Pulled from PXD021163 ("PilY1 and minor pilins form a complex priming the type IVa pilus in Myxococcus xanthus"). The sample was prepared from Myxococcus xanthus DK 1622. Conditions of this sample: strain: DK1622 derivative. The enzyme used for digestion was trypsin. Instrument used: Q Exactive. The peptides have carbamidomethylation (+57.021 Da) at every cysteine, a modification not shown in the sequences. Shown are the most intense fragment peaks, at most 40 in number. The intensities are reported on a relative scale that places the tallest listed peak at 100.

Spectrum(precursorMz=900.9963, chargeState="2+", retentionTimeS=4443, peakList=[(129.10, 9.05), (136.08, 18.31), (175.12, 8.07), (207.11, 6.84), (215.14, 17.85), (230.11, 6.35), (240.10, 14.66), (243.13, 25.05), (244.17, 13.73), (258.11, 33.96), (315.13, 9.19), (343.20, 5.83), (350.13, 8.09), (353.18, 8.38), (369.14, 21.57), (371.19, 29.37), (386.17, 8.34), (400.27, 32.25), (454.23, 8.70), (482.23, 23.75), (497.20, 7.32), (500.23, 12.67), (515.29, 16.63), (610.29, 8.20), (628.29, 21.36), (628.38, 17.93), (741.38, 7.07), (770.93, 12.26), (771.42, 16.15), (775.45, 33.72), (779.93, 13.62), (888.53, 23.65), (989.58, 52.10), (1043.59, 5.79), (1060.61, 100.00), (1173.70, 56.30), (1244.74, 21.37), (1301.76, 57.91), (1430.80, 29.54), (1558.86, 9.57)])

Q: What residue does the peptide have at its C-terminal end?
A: K (lysine).

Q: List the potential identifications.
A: LEQEGAIATLFIDRPK, 99%

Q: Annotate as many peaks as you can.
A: 244.17 y2, 400.27 y3, 515.29 y4, 628.38 y5, 775.45 y6, 888.53 y7, 989.58 y8, 1060.61 y9, 1173.70 y10, 1244.74 y11, 1301.76 y12, 1430.80 y13, 1558.86 y14, 779.93 y14++, 243.13 b2, 371.19 b3, 500.23 b4, 628.29 b6, 741.38 b7, 129.10 y1-H2O, 1043.59 y9-NH3, 770.93 y14-H2O++, 771.42 y14-NH3++, 353.18 b3-H2O, 482.23 b4-H2O, 610.29 b6-H2O, 215.14 a2, 343.20 a3, 230.11 internal EQ-CO, 240.10 internal EQ-H2O, 258.11 internal EQ, 315.13 internal QEG, 386.17 internal QEGA

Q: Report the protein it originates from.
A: 3-hydroxybutyryl-CoA dehydratase (crt, Q1D5U2), residues 8 to 23.

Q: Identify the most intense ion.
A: The ion observed at m/z 1060.61 is y9. It represents the last 9 residues (ATLFIDRPK), charge 1+.